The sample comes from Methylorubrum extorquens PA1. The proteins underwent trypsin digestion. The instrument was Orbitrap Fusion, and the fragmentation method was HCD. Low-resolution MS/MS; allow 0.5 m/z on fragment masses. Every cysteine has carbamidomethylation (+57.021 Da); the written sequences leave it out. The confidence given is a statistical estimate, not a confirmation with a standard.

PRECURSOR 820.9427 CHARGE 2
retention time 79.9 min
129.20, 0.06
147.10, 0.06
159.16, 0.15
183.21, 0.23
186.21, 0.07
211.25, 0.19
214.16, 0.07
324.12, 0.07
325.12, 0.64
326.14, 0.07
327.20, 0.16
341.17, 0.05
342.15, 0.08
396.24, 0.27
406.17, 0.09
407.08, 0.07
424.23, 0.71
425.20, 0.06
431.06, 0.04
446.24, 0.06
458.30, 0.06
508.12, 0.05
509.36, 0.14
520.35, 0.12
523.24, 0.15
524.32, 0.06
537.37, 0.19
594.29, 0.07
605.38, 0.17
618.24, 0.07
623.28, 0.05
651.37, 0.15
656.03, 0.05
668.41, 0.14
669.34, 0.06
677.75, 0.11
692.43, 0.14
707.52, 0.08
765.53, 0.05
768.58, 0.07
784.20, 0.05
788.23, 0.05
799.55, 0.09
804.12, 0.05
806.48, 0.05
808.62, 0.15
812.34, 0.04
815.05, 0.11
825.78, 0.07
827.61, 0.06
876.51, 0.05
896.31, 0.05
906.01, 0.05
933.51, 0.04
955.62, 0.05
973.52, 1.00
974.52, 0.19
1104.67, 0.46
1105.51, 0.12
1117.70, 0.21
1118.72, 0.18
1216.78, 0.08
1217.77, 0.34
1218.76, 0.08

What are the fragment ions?
147.10,y1 +K
508.12,y4 +TME
605.38,y5 +P
692.43,y6 +S
876.51,y8 +AL
973.52,y9 +P
1104.67,y10 +M
1217.77,y11 +L
211.25,b2 +PI
325.12,b3 +N
424.23,b4 +V
537.37,b5 +L
668.41,b6 +M
765.53,b7 +P
129.20,y1-H2O
955.62,y9-H2O
406.17,b4-H2O
520.35,b5-NH3
651.37,b6-NH3
1216.78,b12-H2O
183.21,a2
396.24,a4
509.36,a5
808.62,a8
425.20,b4 iso1
669.34,b6 iso1
974.52,y9 iso1
1105.51,y10 iso1
1218.76,y11 iso1

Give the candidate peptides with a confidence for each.
PINVLMPALSPTMEK (0.99)

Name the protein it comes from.
Acetyltransferase component of pyruvate dehydrogenase complex (pdhC, Q8KTE7), residues 2 to 16; the same sequence is also encoded elsewhere (other genes: 2).

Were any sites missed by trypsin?
Count: 0.

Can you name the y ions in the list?
y1, y4, y5, y6, y8, y9, y10 and y11.

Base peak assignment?
m/z 973.52 is y9: the last 9 residues (PALSPTMEK), charge 1+.